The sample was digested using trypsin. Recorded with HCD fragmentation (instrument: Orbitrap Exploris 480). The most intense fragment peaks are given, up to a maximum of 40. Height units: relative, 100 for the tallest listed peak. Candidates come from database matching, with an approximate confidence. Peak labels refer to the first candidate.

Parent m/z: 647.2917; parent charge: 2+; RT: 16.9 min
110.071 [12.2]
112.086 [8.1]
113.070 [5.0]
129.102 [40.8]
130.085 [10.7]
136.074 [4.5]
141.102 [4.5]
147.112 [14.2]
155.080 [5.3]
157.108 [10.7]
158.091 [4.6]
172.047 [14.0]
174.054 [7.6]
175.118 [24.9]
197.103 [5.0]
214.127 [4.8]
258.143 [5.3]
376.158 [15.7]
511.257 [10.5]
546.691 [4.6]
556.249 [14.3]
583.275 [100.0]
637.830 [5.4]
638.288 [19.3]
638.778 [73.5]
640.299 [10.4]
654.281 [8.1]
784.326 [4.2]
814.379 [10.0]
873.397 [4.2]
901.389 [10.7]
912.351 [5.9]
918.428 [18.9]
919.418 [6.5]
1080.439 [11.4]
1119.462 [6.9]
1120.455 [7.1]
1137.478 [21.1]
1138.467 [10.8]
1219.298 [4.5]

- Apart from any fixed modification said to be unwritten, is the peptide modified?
  Yes, namely dioxidation on W10.

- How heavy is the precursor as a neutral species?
  1292.569 Da; that is (m/z − 1.00728) times 2.

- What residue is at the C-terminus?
  Arginine, written R.

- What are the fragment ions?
    175.12 y(1)
  654.28 y(5)
  912.35 y(7)
  1080.44 y(9)
  1137.48 y(10)
  214.13 b(2)
  511.26 b(5)
  640.30 b(6)
  814.38 b(8)
  901.39 b(9)
  1119.46 b(10)
  157.11 y(1)-H2O
  158.09 y(1)-NH3
  376.16 y(2)-NH3
  1120.46 y(10)-NH3
  197.10 b(2)-NH3
  873.40 a(9)
  638.29 precursor-H2O²⁺
  638.78 precursor-NH3²⁺
  155.08 int. GP
  112.09 imm R-NH3

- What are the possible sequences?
  RGPAEESSSW[Dioxidation]R (prob. 0.90)

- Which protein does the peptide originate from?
  Eukaryotic translation initiation factor 3 subunit A (EIF3A, Q14152), residues 1250 to 1260.

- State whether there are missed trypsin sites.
  The peptide has 1, after R1.

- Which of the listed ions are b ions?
  b2, b5, b6, b8, b9 and b10.